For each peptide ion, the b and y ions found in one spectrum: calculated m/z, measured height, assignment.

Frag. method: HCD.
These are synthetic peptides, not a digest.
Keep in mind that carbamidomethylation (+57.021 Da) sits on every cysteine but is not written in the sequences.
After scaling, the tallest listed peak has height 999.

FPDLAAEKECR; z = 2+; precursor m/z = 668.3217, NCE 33
175.119:110 "y1"
245.128:90 "b2"
335.150:240 "y2"
360.155:380 "b3"
396.687:50 "y6++"
432.206:90 "y7++"
464.192:120 "y3"
473.239:90 "b4"
488.748:240 "y8++"
544.277:50 "b5"
546.261:180 "y9++"
592.287:240 "y4"
594.788:999 "y10++"
615.314:40 "b6"
721.330:280 "y5"
744.356:30 "b7"
792.367:599 "y6"
863.404:709 "y7"
872.451:10 "b8"
976.488:280 "y8"
1001.494:30 "b9"
1091.515:470 "y9"
1188.568:100 "y10"

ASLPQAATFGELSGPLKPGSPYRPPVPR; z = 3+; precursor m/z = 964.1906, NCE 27
272.160:53 "b3"
491.285:53 "y8++"
568.309:105 "b6"
611.838:683 "y11++"
639.346:105 "b7"
780.954:105 "y14++"
809.465:263 "y15++"
852.981:263 "y16++"
909.523:210 "y17++"
974.044:105 "y18++"
1002.555:683 "y19++"
1076.089:473 "y20++"
1126.613:683 "y21++"
1162.131:736 "y22++"
1163.613:105 "b23++"
1197.650:526 "y23++"
1261.679:210 "y24++"
1310.206:999 "y25++"

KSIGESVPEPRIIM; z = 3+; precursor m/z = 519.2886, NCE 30
150.058:130 "y1"
263.142:20 "y2"
301.661:20 "b6++"
315.194:50 "y5++"
329.218:20 "b3"
428.241:999 "y7++"
515.282:110 "b5"
590.820:30 "b11++"
602.314:569 "b6"
629.380:969 "y5"
647.362:70 "b12++"
701.383:549 "b7"
703.904:120 "b13++"
758.423:100 "y6"
855.476:899 "y7"
927.478:20 "b9"

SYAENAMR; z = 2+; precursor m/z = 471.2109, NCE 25
175.119:30 "y1"
251.103:250 "b2"
306.159:30 "y2"
322.140:60 "b3"
346.163:20 "y6++"
377.197:30 "y3"
427.695:40 "y7++"
491.239:140 "y4"
620.282:240 "y5"
691.319:999 "y6"
854.383:20 "y7"

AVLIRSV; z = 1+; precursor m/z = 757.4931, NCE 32
171.113:282 "b2"
205.118:26 "y2"
284.197:999 "b3"
361.219:128 "y3"
397.281:166 "b4"
474.303:90 "y4"
553.382:589 "b5"
587.388:51 "y5"
640.414:141 "b6"

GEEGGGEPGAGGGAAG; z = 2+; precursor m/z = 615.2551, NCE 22
147.076:190 "y2"
187.071:90 "b2"
218.114:20 "y3"
275.135:10 "y4"
316.114:40 "b3"
332.156:10 "y5"
373.135:30 "b4"
389.178:80 "y6"
430.157:60 "b5"
460.215:20 "y7"
487.178:40 "b6"
517.237:20 "y8"
614.289:999 "y9"
616.221:450 "b7"
713.274:20 "b8"
743.332:20 "y10"
770.295:10 "b9"
800.353:20 "y11"
841.332:90 "b10"
857.375:10 "y12"
898.354:20 "b11"
914.396:40 "y13"
955.375:20 "b12"
1012.397:90 "b13"
1083.434:270 "b14"

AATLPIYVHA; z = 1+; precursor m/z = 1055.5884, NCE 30
227.114:999 "y2"
244.129:310 "b3"
326.182:330 "y3"
357.213:140 "b4"
454.266:120 "b5"
489.246:420 "y4"
567.350:110 "b6"
699.382:719 "y6"
829.482:140 "b8"